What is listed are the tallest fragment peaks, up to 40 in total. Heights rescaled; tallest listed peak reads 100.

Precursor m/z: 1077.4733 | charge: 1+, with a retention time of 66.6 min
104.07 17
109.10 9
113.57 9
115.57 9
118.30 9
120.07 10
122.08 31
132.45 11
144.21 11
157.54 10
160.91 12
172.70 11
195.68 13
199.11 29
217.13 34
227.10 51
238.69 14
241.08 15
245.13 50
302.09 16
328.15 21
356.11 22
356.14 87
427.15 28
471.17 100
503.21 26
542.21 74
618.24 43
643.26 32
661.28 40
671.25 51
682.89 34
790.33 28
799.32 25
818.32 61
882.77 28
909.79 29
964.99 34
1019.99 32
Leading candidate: FPEEDAEQL
Confidence: 0.95
Modifications: none
Chemical formula: C47H68N10O19
Calculated mass: 1076.4662 Da
Precursor error: -0.2 ppm
Backbone bonds with an ion: 4 of 8
Protein: Histone-lysine N-methyltransferase 2C (KMT2C, Q8NEZ4)
Position in protein: 3226-3234
Protein's organism: Homo sapiens
Order not fixed by the main ion series: F1-P2, A6-E7, Q8-L9
Peak assignments:
245.13	b2+
503.21	b4+
618.24	b5+
818.32	b7+
671.25	b6-H2O+
217.13	a2+
790.33	a7+
356.14	internal-PEE
471.17	internal-PEED
542.21	internal-PEEDA

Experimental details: The analysed material came from Homo sapiens. Immunopeptidomics of the Jurkat T-cell leukemia line, in which HLA class I peptides were isolated after cell lysis with different detergents at concentrations above or below their critical micelle concentration. The data serve to test a computational pipeline that refines peptide-spectrum assignment using the HLA allele binding specificities of the cell line. The peptides under study were measured in the absence of a protease digestion step. Spectra were acquired on Orbitrap Fusion Lumos.